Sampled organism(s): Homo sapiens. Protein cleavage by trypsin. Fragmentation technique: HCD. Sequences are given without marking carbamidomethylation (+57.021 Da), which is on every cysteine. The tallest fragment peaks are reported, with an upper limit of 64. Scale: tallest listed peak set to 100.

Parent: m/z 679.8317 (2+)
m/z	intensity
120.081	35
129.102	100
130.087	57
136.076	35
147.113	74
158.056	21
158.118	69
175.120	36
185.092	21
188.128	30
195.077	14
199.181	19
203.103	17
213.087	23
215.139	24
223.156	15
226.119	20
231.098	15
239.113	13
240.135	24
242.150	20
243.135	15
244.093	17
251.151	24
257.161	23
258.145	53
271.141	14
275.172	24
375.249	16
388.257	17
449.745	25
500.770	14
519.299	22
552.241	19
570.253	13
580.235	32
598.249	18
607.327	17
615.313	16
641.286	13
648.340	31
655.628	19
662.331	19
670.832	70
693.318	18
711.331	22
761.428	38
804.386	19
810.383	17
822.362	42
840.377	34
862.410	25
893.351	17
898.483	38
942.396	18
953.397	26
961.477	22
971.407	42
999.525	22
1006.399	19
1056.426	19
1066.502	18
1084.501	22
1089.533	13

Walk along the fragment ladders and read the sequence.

The precursor's neutral mass is 1357.649 Da, given m/z 679.8317 and charge 2+.

The y ladder begins at 19.018 (water plus a proton) and is read from the C-terminus:
y1 147.113: +128.095 = K
y2 275.172: +128.059 = Q
y3 388.257: +113.085 = L/I
y4 519.299: +131.042 = M
y5 648.340: +129.041 = E
y6 761.428: +113.088 = L/I
y7 898.483: +137.055 = H
y8 999.525: +101.042 = T
Last y -> MH+ (whole peptide): 359.13 = a stretch that the mass alone does not identify

For the b series, read from the N-terminus and start from a proton (1.007):
b2 231.098: +230.091 = a gap that may be E + T, or M + V (this step gives no order)
b? 598.249: +367.151 = a stretch that the mass alone does not identify
b? 711.331: +113.082 = L/I
b? 840.377: +129.046 = E
b? 971.407: +131.030 = M
b? 1084.501: +113.094 = L/I
Spacing between the final b ion and MH+ minus water: 256.14 = a gap that may be K + Q (this step gives no order)

Between the cleavages of b 231.098 and y 999.525, by the precursor mass: 129.04 = E

Result: <gap 230.091>ETHLEMLQK, incomplete where a mass is shown. I and L are not distinguished.

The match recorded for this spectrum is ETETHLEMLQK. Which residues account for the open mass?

ET accounts for the 230.091 gap (calc. 230.090).
The whole peptide comes to 1357.655 Da, against 1357.649 measured.

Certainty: high, 99%
Annotation: 129.102 (y1-H2O); 147.113 (y1); 670.832 (prec-H2O^2); 130.087 (y1-NH3); 258.145 (y2-NH3); 971.407 (b8); 822.362 (b7-H2O); 898.483 (y7); 761.428 (y6); 840.377 (b7); 580.235 (b5-H2O); 648.340 (y5); 953.397 (b8-H2O); 449.745 (y7^2); 215.139 (int LE-CO); 251.151 (int HL); 275.172 (y2); 213.087 (b2-H2O); 257.161 (y2-H2O); 999.525 (y8); 1084.501 (b9); 711.331 (b6); 519.299 (y4); 242.150 (int LQ); 693.318 (b6-H2O); 598.249 (b5); 388.257 (y3); 203.103 (a2); 615.313 (y10^2); 231.098 (b2); 223.156 (int HL-CO); 243.135 (int LE); 239.113 (int TH); 570.253 (a5)